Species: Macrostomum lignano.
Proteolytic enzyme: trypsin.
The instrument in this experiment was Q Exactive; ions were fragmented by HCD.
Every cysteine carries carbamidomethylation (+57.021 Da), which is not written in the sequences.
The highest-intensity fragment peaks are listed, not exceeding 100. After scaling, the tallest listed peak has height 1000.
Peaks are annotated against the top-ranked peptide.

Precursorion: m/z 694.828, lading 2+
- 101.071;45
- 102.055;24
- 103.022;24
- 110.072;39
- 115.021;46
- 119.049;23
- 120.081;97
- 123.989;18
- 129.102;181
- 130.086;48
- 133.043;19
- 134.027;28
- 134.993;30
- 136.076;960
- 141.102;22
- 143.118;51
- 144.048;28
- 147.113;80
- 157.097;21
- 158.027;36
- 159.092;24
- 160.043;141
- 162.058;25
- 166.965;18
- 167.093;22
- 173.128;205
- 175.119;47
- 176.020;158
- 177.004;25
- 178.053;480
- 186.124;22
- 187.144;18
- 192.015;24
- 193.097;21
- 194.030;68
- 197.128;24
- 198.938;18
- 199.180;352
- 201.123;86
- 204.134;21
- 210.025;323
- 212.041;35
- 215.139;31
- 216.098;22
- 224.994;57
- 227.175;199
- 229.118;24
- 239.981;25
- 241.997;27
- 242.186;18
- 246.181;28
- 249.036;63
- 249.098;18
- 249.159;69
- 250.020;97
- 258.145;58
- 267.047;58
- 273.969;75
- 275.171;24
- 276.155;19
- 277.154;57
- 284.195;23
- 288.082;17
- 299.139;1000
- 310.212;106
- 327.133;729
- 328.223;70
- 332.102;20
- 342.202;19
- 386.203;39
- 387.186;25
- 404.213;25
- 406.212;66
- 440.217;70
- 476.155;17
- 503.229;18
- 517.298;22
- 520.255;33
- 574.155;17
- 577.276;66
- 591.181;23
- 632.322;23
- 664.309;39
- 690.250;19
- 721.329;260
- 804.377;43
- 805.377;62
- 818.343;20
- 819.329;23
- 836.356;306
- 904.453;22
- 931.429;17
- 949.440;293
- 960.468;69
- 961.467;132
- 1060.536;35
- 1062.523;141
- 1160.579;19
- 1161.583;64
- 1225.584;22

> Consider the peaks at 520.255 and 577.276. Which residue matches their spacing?
Spacing 57.021 -> glycine (G), residue mass 57.021.

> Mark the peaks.
- y1-H2O, 129.10
- y1-NH3, 130.09
- immonium C(cam), 133.04
- immonium Y, 136.08
- y1, 147.11
- int. LD-CO, 201.12
- int. LD, 229.12
- y2, 246.18
- int. YI-CO, 249.16
- int. YI, 277.15
- a2, 299.14
- b2, 327.13
- int. GNC, 332.10
- int. ILD, 342.20
- y3, 406.21
- b3, 440.22
- y4-NH3, 503.23
- y4, 520.26
- y5, 577.28
- y6, 664.31
- y7, 721.33
- y8-H2O, 818.34
- y8-NH3, 819.33
- y8, 836.36
- y9-H2O, 931.43
- y9, 949.44
- y10, 1062.52
- y11, 1225.58

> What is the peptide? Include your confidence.
1) YYILDGSGNCVK - 99%
Further peaks fit a co-eluting peptide: IITVGVGDDIQEK, charge 2, m/z 693.88; its peaks: b2 227.18, y2 276.16, b3 328.22, y3 404.21, y4 517.30, y5 632.32, y7 804.38, y9 960.47, y11 1160.58